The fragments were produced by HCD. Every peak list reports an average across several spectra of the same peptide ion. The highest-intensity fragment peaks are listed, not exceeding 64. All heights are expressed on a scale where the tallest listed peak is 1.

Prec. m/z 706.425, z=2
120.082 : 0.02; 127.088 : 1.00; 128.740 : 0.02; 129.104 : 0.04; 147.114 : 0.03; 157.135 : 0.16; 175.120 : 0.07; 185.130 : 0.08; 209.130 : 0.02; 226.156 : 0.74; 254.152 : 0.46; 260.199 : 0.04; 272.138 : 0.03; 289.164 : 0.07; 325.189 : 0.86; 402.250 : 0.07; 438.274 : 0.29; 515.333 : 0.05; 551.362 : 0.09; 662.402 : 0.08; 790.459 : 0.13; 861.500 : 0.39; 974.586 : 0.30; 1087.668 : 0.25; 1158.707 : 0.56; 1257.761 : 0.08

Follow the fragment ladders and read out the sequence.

Given a precursor m/z of 706.425 and a charge of 2+, the neutral mass equals 1410.835 Da.

We read the y series from the C-terminus, starting from water plus a proton (19.018):
y1 175.120: +156.102 = R
y2 289.164: +114.044 = N
y3 402.250: +113.086 = L/I
y4 515.333: +113.083 = L/I
y5 662.402: +147.069 = F
y6 790.459: +128.057 = Q
y7 861.500: +71.041 = A
y8 974.586: +113.086 = L/I
y9 1087.668: +113.082 = L/I
y10 1158.707: +71.039 = A
From the last y ion to the intact peptide (MH+): 253.14 = a mass that would fit P + R

Reading from the N-terminal end, the b series starts at a proton (1.007):
b2 254.152: +253.145 = a mass that would fit P + R
b3 325.189: +71.037 = A
b4 438.274: +113.085 = L/I
b5 551.362: +113.088 = L/I

What the steps support is <gap 253.145>ALLAQFLLNR; they leave the rest open. Any L could be I.

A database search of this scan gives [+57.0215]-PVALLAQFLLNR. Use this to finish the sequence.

- [+57.0215]-PV: calculated 253.143, observed 253.145
Total: 1410.835 Da calculated, 1410.835 Da from the precursor.

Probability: 99%
Assignments:
| m/z | ion |
|---|---|
| 120.082 | Imm-F |
| 127.088 | a1 |
| 157.135 | int AL-CO |
| 175.120 | y1 |
| 185.130 | int AL |
| 226.156 | a2 |
| 254.152 | b2 |
| 272.138 | y2-NH3 |
| 289.164 | y2 |
| 325.189 | b3 |
| 402.250 | y3 |
| 438.274 | b4 |
| 515.333 | y4 |
| 551.362 | b5 |
| 662.402 | y5 |
| 790.459 | y6 |
| 861.500 | y7 |
| 974.586 | y8 |
| 1087.668 | y9 |
| 1158.707 | y10 |